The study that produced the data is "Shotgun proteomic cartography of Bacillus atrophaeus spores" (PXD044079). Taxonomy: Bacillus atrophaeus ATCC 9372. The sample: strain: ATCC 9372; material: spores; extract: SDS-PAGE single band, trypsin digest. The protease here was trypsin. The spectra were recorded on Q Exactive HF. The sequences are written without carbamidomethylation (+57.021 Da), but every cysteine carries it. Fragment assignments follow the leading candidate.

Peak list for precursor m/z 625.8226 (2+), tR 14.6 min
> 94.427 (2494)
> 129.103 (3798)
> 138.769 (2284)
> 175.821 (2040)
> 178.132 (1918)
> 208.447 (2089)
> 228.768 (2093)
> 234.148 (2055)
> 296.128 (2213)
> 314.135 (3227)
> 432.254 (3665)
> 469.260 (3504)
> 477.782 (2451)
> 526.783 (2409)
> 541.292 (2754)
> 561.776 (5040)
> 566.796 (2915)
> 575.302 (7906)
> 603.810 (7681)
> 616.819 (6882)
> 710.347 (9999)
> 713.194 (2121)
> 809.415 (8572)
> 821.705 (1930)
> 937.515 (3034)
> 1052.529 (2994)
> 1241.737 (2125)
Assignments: y1-H2O+ = 129.103, b3-H2O+ = 296.128, b3+ = 314.135, y3+ = 432.254, y7++ = 469.260, b5+ = 541.292, y9-NH3++ = 566.796, y9++ = 575.302, precursor-H2O++ = 616.819, y5+ = 710.347, y6+ = 809.415, y7+ = 937.515, y8+ = 1052.529
Hits: {"TPDKVYDREK": "99%"}
Mods: none
Intensity explained: 61%
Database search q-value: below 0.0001
Protein: Two-component response regulator (BATR1942_09440, A0ABM5LYA2)
Position in protein: 177-186